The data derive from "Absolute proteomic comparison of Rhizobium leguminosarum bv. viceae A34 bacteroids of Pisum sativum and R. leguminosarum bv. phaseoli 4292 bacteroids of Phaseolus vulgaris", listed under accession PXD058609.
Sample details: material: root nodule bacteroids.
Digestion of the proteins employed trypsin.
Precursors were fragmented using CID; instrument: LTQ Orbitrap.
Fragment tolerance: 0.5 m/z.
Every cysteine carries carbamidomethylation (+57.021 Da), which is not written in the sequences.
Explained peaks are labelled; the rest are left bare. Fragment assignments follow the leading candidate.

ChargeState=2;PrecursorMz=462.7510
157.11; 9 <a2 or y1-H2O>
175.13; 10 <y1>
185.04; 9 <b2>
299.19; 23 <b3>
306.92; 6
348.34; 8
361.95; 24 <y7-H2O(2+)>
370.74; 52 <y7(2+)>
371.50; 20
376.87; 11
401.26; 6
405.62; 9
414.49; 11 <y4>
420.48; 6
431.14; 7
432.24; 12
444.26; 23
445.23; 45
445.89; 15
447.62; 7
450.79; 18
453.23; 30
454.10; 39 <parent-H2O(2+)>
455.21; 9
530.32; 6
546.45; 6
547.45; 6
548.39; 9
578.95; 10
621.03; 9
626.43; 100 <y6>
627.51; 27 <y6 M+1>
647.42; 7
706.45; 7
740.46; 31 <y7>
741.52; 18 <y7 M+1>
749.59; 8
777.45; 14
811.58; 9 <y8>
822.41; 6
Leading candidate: IANPDAAPR (98%)
Mods: none
Formula: C39H65N13O13
Error: +5.4 ppm
Explained intensity: 53%
Cleavages seen: 5 of 8
Taxon: Rhizobium leguminosarum
Neutral mass: 923.487 Da